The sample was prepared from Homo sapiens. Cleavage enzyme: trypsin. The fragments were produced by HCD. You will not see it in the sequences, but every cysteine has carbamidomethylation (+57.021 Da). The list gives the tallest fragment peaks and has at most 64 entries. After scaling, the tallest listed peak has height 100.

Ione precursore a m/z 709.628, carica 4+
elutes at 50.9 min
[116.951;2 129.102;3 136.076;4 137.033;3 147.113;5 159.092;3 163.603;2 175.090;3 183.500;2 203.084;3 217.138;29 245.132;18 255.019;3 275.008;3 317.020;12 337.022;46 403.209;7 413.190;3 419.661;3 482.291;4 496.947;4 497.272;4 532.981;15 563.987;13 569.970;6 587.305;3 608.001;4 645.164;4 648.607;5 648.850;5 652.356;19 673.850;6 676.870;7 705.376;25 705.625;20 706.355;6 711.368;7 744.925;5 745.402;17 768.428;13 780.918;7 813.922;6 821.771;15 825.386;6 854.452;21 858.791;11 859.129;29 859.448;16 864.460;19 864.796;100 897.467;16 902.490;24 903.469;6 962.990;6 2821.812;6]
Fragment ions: 129.10 is y1-H2O, 147.11 is y1, 159.09 is imm(W), 217.14 is a2, 245.13 is b2, 413.19 is b4-NH3, 497.27 is y12^3, 569.97 is y14^3, 652.36 is y11^2, 673.85 is b12^2, 676.87 is y23^4, 705.38 is precursor-NH3^4, 705.63 is precursor-NH3^4 13C, 745.40 is y12^2, 780.92 is y13^2, 821.77 is y21^3, 854.45 is y14^2, 864.46 is y22^3, 897.47 is b8-NH3, 902.49 is y15-NH3^2
Candidates, best first: {"MLQGNLKETLFAWPDKKSNEMVKK": "highly likely, 90%"}
Mods: none; Intensity explained: 42%; Bond coverage: 8 of 23; Measured neutral mass: 2834.483 Da